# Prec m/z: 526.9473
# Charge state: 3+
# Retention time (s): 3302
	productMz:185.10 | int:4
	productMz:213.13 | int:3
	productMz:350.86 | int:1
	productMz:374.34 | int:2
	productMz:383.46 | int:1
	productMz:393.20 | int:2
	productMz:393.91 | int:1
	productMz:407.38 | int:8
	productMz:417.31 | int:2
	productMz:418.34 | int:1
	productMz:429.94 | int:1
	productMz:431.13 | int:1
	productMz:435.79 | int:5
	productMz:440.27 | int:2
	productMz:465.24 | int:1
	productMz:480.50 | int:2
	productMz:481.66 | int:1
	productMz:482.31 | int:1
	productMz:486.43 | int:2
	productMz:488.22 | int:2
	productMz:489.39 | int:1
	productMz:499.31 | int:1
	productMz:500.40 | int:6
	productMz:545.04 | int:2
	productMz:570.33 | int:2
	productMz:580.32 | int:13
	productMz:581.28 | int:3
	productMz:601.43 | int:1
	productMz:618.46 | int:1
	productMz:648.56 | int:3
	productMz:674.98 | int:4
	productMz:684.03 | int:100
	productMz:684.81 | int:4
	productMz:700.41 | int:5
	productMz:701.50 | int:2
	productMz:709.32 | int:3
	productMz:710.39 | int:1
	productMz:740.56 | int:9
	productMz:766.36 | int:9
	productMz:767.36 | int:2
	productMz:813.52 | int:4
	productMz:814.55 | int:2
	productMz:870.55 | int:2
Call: VIARPYIGEDGNFK
ID confidence: near certain, 99%
Alternatives: none
Chemical formula: C72H111N19O21 | Mass error: -0.1 ppm | Share of listed intensity explained: 84% | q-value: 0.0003 | From protein: Phosphopentomutase (deoB, A0A223M9W8) | Location: 262-275 | Species: Mesomycoplasma hyopneumoniae | Neutral mass: 1577.820 Da | Stretches of unproven order: R4-Y6, D10-K14
Annotation:
185.10 → a2
213.13 → b2
407.38 → b7^2
435.79 → b8^2
500.40 → b9^2
580.32 → y5
581.28 → y5 iso1
648.56 → y11^2
674.98 → y12-H2O^2
684.03 → y12^2
700.41 → b6
701.50 → b6 iso1
709.32 → y6
710.39 → y6 iso1
740.56 → y13^2
766.36 → y7
767.36 → y7 iso1
813.52 → b7
814.55 → b7 iso1
870.55 → b8

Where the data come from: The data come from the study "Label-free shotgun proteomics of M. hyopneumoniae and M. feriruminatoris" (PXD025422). Species in the dataset: Mesomycoplasma hyopneumoniae 232 and Mycoplasma feriruminatoris. Conditions of this sample: strain: 232; material: cells; medium: Hayflick medium without glucose with 0.5% sodium pyruvate; time: 48 h growth. The peptides come from proteins digested with trypsin. Precursors were fragmented using CID; instrument: LTQ Orbitrap Velos. The fragment scans are low resolution (about ±0.5 m/z).